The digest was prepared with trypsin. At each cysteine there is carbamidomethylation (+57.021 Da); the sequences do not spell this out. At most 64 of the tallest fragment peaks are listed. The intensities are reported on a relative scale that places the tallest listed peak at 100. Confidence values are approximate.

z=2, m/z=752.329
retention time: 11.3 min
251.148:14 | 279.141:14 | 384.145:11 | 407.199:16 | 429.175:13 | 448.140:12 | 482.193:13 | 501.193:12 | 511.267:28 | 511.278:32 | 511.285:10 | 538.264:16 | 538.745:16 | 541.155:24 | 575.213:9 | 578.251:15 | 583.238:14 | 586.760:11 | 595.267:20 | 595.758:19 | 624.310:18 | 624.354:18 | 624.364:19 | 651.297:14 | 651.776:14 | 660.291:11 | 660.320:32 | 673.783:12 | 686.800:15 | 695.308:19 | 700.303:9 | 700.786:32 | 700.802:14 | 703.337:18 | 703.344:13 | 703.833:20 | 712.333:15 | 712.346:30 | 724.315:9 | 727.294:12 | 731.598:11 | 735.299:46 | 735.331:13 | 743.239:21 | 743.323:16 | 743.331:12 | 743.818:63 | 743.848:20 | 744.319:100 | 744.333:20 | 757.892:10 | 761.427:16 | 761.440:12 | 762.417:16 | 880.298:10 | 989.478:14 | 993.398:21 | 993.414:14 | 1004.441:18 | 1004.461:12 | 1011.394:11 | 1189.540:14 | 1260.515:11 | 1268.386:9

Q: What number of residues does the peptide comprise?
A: Length: 12 residues.

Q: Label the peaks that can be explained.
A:
y(4): 511.278
y(5) +I: 624.354
y(6) +H: 761.427
y(7) +Y[Phospho]: 1004.441
y(9) +NA: 1189.540
y(9)^2: 595.267
y(11)^2 +AE: 695.308
b(4): 429.175
b(6) +AY[Phospho]: 743.239
b(7) +H: 880.298
b(8) +I: 993.398
y(9)-NH3^2: 586.760
y(11)-NH3^2: 686.800
b(5)-H2O: 482.193
precursor-H3PO4^2: 703.337
precursor-H2O^2: 743.323
precursor-NH3^2: 743.818
precursor-H3PO4^2 isotope: 703.833
precursor-NH3^2 isotope: 744.319

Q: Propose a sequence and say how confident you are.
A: NAENAY[Phospho]HIHQAR
Match probability: 0.99